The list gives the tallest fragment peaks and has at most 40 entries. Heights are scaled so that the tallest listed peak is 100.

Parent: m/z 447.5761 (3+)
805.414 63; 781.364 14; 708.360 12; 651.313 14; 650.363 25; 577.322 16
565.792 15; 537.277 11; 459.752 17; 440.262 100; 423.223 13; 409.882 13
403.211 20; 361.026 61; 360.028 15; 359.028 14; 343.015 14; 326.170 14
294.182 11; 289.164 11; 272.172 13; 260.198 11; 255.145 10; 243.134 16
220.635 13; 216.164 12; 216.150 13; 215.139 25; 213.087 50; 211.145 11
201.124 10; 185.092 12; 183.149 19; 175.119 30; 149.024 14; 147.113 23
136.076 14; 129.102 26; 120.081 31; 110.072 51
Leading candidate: IPPDLPMHPAPR
Chance of being right: 99%
Molecular formula: C61H97N17O15S | Monoisotopic mass: 1339.7071 Da | Precursor mass error: -0.5 ppm | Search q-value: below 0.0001 | Protein's organism: Homo sapiens | Observed mass: 1339.706 Da | Stretches of unproven order: P3-D4, P9-A10
Annotated peaks:
H immonium	110.072
y1	175.119
a2	183.149
int. PD-28	185.092
b2	211.145
int. PD	213.087
y4^2	220.635
y2-17	255.145
y2	272.172
y5^2	289.164
int. PDL	326.170
y7^2	403.211
y11^3	409.882
b4	423.223
y4	440.262
y8^2	459.752
y10^2	565.792
y5	577.322
int. PPDLPM	651.313
y6	708.360
y7	805.414

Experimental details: Digestion: trypsin. Ions fragmented via HCD.